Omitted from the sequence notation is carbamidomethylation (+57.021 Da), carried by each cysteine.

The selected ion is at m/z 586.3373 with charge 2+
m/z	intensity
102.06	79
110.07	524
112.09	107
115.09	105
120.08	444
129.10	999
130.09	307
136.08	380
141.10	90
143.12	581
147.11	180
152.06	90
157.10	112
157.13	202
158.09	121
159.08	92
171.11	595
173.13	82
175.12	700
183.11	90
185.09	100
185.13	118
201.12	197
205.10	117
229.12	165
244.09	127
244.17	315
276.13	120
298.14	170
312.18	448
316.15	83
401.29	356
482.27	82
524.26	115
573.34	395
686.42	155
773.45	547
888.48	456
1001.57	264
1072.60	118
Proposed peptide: VALDSLGDLLR 99%
Chemical formula: C51H90N14O17; Error: -0.7 ppm; Bonds covered: 8 of 10; Species: Neurospora crassa; Stretches of unproven order: G7-D8
Annotation:
y1 175.12
y3 401.29
y5 573.34
y6 686.42
y7 773.45
y8 888.48
y9 1001.57
y10 1072.60
b2 171.11
y1-NH3 158.09
a2 143.12
internal AL-CO 157.13
internal SL-CO 173.13
internal SL-H2O 183.11
internal AL 185.13
internal SL 201.12
internal LD 229.12
internal LDS-H2O 298.14
internal LDS 316.15
R-NH3 immonium 112.09

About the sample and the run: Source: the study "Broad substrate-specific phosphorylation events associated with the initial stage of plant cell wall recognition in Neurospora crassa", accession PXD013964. Species sampled: Neurospora crassa. Conditions of this sample: strain: FGSC 2489; genotype: wild type; medium: Vogel's salts, pre-grown on 2% sucrose; treatment: cellobiose; dose: 0.5%; time: 2 minute; extract: IMAC phosphopeptide enrichment. Protein cleavage by trypsin. Spectra from Q Exactive.